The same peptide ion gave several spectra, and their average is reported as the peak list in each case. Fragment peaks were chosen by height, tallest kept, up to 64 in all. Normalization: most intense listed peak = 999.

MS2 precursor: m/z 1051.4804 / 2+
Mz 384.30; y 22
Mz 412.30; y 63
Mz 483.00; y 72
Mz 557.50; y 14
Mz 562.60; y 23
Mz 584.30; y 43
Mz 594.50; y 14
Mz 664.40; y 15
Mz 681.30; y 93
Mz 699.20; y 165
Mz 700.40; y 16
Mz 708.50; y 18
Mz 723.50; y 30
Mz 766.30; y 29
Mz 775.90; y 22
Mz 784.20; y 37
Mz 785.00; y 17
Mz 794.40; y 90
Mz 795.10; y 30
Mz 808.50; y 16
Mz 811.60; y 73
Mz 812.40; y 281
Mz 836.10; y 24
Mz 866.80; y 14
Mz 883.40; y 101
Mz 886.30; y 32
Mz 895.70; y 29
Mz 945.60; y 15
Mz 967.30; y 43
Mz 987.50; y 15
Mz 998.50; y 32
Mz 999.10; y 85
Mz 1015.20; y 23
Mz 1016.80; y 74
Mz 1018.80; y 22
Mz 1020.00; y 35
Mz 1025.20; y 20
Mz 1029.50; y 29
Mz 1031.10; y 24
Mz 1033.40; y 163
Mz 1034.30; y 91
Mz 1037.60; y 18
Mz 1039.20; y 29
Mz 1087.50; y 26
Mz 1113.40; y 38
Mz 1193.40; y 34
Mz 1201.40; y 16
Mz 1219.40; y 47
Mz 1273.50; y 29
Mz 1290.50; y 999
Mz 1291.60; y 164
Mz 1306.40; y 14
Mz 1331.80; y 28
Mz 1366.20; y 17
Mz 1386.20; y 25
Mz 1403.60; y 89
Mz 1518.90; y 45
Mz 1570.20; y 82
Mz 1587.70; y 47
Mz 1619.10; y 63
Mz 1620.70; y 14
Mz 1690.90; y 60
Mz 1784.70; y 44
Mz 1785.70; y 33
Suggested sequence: Q[Gln->pyro-Glu]SNVATDIPFYC[Carbamidomethyl]EYINGK (confidence 0.99)
Modifications: cyclisation to pyroglutamate on Q1 and carbamidomethylation on C12
Calculated mass: 2100.9463 Da
Cleavages seen: 9 of 17
Source protein: Putative hydro-lyase C5H10.01 (SPAC5H10.01, Q09674)
Residues whose order the peaks leave open: Q1-V4, F10-Y11, E13-I15, N16-K18
Peak labels:
a4	384.30
b4	412.30
b5	483.00
b6	584.30
b7-H2O	681.30
b7	699.20
y6	723.50
b8-H2O	794.40
b8	812.40
y7	883.40
y8-NH3	1029.50
y9	1193.40
b11	1219.40
y10-NH3	1273.50
y10	1290.50
y10 M+1	1291.60
y11	1403.60
y14	1690.90
b15	1784.70
b15 M+1	1785.70

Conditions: Sample source (organism): Schizosaccharomyces pombe. Fragmentation: CID. Fragment masses are of low resolution, good to about 0.5 m/z.